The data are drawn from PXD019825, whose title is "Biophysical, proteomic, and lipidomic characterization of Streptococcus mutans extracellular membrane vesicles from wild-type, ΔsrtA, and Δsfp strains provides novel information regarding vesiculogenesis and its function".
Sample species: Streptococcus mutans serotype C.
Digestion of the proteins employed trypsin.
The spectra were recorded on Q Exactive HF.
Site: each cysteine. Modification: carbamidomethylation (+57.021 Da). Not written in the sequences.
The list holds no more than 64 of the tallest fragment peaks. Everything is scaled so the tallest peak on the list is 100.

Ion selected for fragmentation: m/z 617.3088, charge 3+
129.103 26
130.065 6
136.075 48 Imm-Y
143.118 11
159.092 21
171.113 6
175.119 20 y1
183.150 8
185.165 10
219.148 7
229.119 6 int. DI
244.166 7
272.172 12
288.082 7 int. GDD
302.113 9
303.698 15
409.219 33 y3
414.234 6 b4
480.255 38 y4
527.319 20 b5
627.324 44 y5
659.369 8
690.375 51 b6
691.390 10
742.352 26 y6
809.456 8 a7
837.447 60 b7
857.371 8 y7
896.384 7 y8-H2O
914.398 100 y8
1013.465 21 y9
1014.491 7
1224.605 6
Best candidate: KGDILYFVGDDFAFSR
Match confidence: secure
Chemical formula: C87H124N20O25
Theoretical neutral mass: 1848.9046 Da
Precursor error: -0.0 ppm
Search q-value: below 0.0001
Organism: Streptococcus mutans
Precursor neutral mass: 1848.905 Da
Residues the ladder does not order: K1-I4, F14-S15